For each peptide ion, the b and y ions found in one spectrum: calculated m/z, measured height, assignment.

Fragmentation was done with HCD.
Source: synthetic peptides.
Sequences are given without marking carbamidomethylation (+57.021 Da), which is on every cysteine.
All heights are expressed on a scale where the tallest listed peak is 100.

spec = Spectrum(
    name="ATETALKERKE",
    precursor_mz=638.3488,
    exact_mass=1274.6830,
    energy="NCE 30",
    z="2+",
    peak_mz=np.array([173.092, 432.257, 474.219, 487.785, 552.306, 561.299, 564.822, 602.830, 689.394, 802.478, 844.441, 873.515, 974.563, 1103.605]),
    RelativeIntensity=np.array([19, 23, 27, 82, 85, 42, 100, 53, 70, 50, 23, 57, 35, 31]),
    label=["b2", "y3", "b5", "y8++", "y9++", "y4", "b10++", "y10++", "y5", "y6", "b8", "y7", "y8", "y9"]
)

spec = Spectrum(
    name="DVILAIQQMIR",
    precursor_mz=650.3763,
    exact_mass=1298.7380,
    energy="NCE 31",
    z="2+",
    peak_mz=np.array([175.119, 215.103, 288.203, 328.187, 394.726, 419.243, 441.271, 486.787, 512.308, 543.329, 547.302, 625.392, 675.361, 788.445, 859.482, 972.566, 1085.650]),
    RelativeIntensity=np.array([11, 47, 7, 50, 3, 6, 14, 2, 15, 3, 18, 2, 39, 57, 100, 73, 13]),
    label=["y1", "b2", "y2", "b3", "y6++", "y3", "b4", "y8++", "b5", "y9++", "y4", "b6", "y5", "y6", "y7", "y8", "y9"]
)

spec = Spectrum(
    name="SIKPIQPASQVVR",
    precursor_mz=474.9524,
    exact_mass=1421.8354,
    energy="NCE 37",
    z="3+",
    peak_mz=np.array([175.119, 201.123, 270.181, 274.187, 329.218, 334.211, 373.256, 378.722, 426.271, 501.314, 539.355, 588.346, 611.867, 659.383, 667.414, 668.409, 756.436, 884.495, 1094.632]),
    RelativeIntensity=np.array([26, 13, 2, 9, 3, 5, 15, 8, 7, 11, 19, 68, 1, 29, 15, 5, 100, 2, 1]),
    label=["y1", "b2", "b5++", "y2", "b3", "b6++", "y3", "y7++", "b4", "y4", "b5", "y5", "y11++", "y6", "b6", "y12++", "y7", "y8", "y10"]
)

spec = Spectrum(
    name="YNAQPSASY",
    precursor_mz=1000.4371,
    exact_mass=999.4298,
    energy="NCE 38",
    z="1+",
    peak_mz=np.array([182.081, 269.113, 278.114, 340.150, 349.151, 427.182, 477.209, 524.235]),
    RelativeIntensity=np.array([14, 28, 100, 4, 51, 3, 1, 20]),
    label=["y1", "y2", "b2", "y3", "b3", "y4", "b4", "y5"]
)

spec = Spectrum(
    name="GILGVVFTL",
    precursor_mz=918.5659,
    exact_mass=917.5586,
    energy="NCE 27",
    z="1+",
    peak_mz=np.array([171.113, 233.150, 284.197, 341.218, 380.218, 440.287, 539.355, 686.424, 787.471]),
    RelativeIntensity=np.array([7, 21, 14, 47, 9, 100, 46, 15, 32]),
    label=["b2", "y2", "b3", "b4", "y3", "b5", "b6", "b7", "b8"]
)

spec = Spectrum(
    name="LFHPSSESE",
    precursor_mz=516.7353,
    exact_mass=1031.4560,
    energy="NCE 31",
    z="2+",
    peak_mz=np.array([148.060, 235.092, 261.160, 398.219, 399.693, 443.209, 582.303, 635.252, 669.336, 798.378, 885.410]),
    RelativeIntensity=np.array([98, 90, 3, 100, 6, 6, 8, 6, 13, 41, 24]),
    label=["y1", "y2", "b2", "b3", "b7++", "b8++", "b5", "y6", "b6", "b7", "b8"]
)